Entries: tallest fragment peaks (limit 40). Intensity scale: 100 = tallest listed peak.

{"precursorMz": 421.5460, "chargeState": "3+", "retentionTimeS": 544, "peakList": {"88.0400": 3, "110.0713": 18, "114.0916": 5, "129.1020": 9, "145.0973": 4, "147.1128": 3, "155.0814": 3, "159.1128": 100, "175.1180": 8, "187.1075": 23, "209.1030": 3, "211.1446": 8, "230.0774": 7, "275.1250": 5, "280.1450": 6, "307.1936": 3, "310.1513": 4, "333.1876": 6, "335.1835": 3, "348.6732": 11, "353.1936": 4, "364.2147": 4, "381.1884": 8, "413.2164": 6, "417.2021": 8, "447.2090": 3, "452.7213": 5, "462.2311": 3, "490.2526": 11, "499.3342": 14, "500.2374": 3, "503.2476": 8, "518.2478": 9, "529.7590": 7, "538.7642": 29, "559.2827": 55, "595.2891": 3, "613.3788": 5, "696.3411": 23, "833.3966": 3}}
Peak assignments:
- y1+, 175.1180
- y3+, 333.1876
- y4+, 462.2311
- y5+, 559.2827
- y5++, 280.1450
- y6+, 696.3411
- y6++, 348.6732
- y7+, 833.3966
- y7++, 417.2021
- y8++, 452.7213
- y9++, 503.2476
- y10++, 538.7642
- b2+, 187.1075
- y10-H2O++, 529.7590
- a2+, 159.1128
- internal-AH, 209.1030
- internal-HH, 275.1250
- internal-TAH, 310.1513
- internal-ATAH, 381.1884
- internal-TAHH, 447.2090
- Imm-H, 110.0713
Putative IDs: {"SVATAHHPETGR": 0.99}
PTMs: none
Formula: C52H83N19O18
Calculated mass: 1261.6163 Da
Mass error: -0.1 ppm
Explained intensity: 76%
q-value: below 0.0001

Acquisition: The sample under study is from Maribacter sp. MAR_2009_72. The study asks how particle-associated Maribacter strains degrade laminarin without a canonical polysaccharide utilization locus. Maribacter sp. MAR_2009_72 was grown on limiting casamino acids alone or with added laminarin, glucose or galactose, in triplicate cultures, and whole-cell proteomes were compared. Conditions of this sample: strain: MAR_2009_72 (DSM 29384); material: cells; medium: HaHa_100V with 0.3 g/L casamino acids; treatment: galactose; dose: 2 g/L; time: harvest at OD600 0.25. The protease used was trypsin. Note that the data were acquired on Q Exactive HF with HCD fragmentation.